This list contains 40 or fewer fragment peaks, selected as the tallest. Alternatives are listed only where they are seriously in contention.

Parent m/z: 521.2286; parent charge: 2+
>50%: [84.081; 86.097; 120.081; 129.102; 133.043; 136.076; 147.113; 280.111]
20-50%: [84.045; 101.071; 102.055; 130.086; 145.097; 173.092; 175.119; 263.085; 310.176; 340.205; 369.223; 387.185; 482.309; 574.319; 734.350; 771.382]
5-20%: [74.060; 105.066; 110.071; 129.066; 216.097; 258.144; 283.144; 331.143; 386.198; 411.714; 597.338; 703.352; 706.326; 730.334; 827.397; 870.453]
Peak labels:
86.10: imm(L/I)
280.11: a2
129.10: y1-H2O
84.08: imm(K-NH3)
120.08: imm(F)
147.11: y1
133.04: a1
84.05: imm(E-H2O)
734.35: y6
130.09: y1-NH3
574.32: y5
102.06: imm(E)
101.07: imm(Q)
387.19: y3-NH3
258.14: y2-H2O
331.14: internal C[Carbamidomethyl]GL
386.20: y3-H2O
Potential peptides:
  C[Carbamidomethyl]FC[Carbamidomethyl]GLQEK (confidence 0.90)
PTMs: carbamidomethylation on C1 and carbamidomethylation on C3; Chemical formula: C43H68N12O14S2; Theoretical neutral mass: 1040.4419 Da; Precursor error: +0.7 ppm; Cleavages seen: 3 of 7; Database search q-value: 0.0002; From protein: CNTNAP2 (MEDL_49520, A0A8S3TT67); Precursor neutral mass: 1040.443 Da

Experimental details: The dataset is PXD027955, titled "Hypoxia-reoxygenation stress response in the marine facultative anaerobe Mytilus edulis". This sample is of Mytilus edulis origin. The sample: material: digestive gland mitochondria; extract: phosphoprotein enrichment; treatment: hypoxia-reoxygenation (10 min anoxia, 15 min reoxygenation). The protein sample was treated with trypsin for digestion. The peptides were measured on Q Exactive.